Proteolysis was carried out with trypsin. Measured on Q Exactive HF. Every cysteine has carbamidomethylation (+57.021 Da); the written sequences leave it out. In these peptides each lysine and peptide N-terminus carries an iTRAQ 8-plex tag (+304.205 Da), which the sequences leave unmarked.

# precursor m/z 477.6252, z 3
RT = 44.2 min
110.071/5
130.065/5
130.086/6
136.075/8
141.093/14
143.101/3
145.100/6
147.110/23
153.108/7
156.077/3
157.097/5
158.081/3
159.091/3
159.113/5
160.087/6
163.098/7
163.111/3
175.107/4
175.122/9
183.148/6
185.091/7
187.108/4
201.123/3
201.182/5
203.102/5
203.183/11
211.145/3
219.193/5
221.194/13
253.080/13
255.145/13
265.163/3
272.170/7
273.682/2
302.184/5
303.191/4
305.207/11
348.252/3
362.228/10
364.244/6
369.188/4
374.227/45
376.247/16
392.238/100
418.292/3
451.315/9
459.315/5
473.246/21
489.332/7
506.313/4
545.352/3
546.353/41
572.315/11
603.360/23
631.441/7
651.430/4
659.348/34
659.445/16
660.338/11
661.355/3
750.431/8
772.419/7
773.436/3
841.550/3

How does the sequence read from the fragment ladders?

Neutral precursor mass: 1429.854 Da, from m/z 477.6252 at charge 3+.

Beginning at water plus a proton (19.018), read the y ions from the C-terminus:
y1 175.122: +156.104 = R
y2 272.170: +97.048 = P
y4 473.246: +201.076 = possibly N + S
y5 572.315: +99.069 = V
y6 659.348: +87.033 = S
y7 772.419: +113.071 = L/I
Remaining mass between the last y ion and MH+: 658.44 = a gap, not read here

Starting from a proton (1.007), the b series reads from the N-terminus:
b1 376.247: +375.240 = A with the terminal +304.21
b2 489.332: +113.085 = L/I
b3 546.353: +57.021 = G
b4 659.445: +113.092 = L/I

Putting the steps together: ALGLLSV<201.076>PR. This is not a full sequence. Any L could be I.

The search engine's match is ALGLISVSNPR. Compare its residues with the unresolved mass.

201.076 = SN (calculated 201.075)
Peptide mass: 1429.856 Da (calculated).

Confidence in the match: 0.99
Assigned peaks: 175.122 = y1 | 255.145 = y2-17 | 272.170 = y2 | 348.252 = a1 | 369.188 = y3-17 | 376.247 = b1 | 473.246 = y4 | 489.332 = b2 | 546.353 = b3 | 572.315 = y5 | 631.441 = a4 | 659.348 = y6 | 659.445 = b4 | 772.419 = y7 | 841.550 = b6-18